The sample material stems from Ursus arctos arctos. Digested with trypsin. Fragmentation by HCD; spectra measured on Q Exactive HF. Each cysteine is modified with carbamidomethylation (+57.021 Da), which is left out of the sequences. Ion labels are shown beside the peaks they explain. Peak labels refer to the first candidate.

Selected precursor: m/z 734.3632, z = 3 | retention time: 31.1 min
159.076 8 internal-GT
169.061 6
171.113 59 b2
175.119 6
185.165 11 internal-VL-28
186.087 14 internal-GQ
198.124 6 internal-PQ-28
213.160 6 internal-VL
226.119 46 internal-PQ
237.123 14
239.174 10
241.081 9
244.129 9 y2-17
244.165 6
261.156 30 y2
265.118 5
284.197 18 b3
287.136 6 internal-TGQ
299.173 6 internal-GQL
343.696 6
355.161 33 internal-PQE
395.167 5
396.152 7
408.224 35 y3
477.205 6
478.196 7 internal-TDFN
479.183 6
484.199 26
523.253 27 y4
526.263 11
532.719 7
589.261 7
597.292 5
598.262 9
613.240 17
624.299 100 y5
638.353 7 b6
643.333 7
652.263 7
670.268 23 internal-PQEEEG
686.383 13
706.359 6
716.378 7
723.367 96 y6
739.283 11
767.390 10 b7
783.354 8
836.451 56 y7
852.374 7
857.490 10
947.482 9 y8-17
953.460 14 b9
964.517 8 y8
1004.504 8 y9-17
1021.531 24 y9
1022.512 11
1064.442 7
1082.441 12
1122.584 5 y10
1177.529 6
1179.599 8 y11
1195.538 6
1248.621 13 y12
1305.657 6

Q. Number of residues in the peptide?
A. Residue count: 21.

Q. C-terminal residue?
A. Lysine, symbol K.

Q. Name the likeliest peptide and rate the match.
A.
- AVLPQEEEGS(-18.01)GTGQLVTDFNK (prob. 85%)

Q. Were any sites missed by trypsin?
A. No missed sites.

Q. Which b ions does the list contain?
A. b2, b3, b6, b7 and b9.

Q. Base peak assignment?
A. Ion: y5. m/z: 624.299. Corresponds to the last 5 residues (TDFNK), charge 1+.